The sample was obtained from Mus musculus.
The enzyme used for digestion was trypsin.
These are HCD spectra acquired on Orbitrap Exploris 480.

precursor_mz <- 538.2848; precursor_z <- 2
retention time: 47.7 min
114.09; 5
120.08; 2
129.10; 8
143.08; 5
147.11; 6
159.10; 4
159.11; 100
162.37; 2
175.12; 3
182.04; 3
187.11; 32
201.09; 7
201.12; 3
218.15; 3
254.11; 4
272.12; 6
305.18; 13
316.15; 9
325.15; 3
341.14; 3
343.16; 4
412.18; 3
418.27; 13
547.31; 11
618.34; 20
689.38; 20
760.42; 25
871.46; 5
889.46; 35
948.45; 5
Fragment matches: [(159.11, "a2"), (889.46, "y9"), (187.11, "b2"), (760.42, "y8"), (689.38, "y7"), (618.34, "y6"), (418.27, "y4"), (305.18, "y3"), (547.31, "y5"), (316.15, "b3"), (129.10, "y1-H2O"), (201.09, "int. EA"), (272.12, "int. EAA"), (147.11, "y1"), (143.08, "int. AA"), (871.46, "y9-H2O"), (343.16, "int. EAAA"), (254.11, "int. EAA-H2O"), (201.12, "y2-NH3"), (218.15, "y2")]
Possible sequences:
#1 SVEAAAELSAK (99%)
Formula: C45H78N12O18
Monoisotopic mass: 1074.5557 Da
Precursor mass error: -0.6 ppm
Intensity explained: 91%
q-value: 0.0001
Protein: Parathymosin (Ptms, Q9D0J8)
Species: Mus musculus
Precursor neutral mass: 1074.555 Da
Order not shown by the fragments: S1-V2